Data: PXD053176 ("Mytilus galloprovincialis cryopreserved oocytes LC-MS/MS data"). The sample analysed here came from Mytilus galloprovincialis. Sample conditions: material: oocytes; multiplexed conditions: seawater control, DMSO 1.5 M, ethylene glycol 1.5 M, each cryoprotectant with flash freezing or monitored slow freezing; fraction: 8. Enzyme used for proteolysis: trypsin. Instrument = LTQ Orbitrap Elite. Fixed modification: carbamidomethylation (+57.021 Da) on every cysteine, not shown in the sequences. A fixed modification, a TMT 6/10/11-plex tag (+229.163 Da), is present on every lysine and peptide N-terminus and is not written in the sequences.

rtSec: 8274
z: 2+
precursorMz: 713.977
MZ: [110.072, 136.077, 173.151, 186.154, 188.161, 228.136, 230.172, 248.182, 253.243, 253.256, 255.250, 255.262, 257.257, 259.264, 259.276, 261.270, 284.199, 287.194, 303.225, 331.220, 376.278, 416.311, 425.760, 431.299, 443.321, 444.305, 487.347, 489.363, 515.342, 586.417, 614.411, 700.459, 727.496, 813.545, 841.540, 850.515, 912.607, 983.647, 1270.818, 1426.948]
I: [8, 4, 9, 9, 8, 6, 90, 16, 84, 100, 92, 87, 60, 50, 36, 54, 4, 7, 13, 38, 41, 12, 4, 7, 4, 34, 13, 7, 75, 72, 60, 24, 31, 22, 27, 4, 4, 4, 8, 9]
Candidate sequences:
- TLAVLNPLK | near certain
PTMs: only the fixed ones
Molecular formula: C61[13C]8H121N13[15N]2O16
Explained intensity: 47%
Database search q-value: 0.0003
Neutral mass: 1425.939 Da
Residues whose order the peaks leave open: none
Annotation:
intact tag	230.172
internal-LAV	284.199
a1	303.225
b1	331.220
y1	376.278
a2	416.311
b2	444.305
a3	487.347
y2	489.363
b3	515.342
y3	586.417
b4	614.411
y4	700.459
b5	727.496
y5	813.545
b6	841.540
y6	912.607
y7	983.647
p	1426.948